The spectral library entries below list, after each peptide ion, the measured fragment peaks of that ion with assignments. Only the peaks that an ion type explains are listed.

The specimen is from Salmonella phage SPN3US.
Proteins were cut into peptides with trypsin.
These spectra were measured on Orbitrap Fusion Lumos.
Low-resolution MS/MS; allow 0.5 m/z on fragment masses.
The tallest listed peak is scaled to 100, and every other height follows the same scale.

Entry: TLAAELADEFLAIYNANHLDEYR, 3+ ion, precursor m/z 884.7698
136.16;7 imm(Y)
175.14;9 y1
187.19;100 a2
215.16;60 b2
268.17;7 b3-H2O
286.20;37 b3
338.21;15 y2
357.23;14 b4
467.23;14 y3
468.22;15 b5-H2O
486.21;13 b5
564.25;11 y4-H2O
566.39;8 y9 2+
571.30;7 a6
581.30;7 b6-H2O
582.25;11 y4
695.38;8 y5
704.56;7 y11 2+
740.07;15 y12 2+
796.57;12 y13 2+
832.39;10 y6
934.68;8 y15 2+
946.42;7 y7
947.33;6 y7 13C
992.15;16 y16 2+
1017.35;10 y8
1018.40;6 y8 13C
1027.75;31 y17 2+
1084.48;12 y18 2+ or b20-H2O 2+
1131.47;12 y9
1132.48;9 y9 13C
1220.01;9 y21 2+
1294.45;16 y10
1295.51;12 y10 13C
Est. probability: 0.99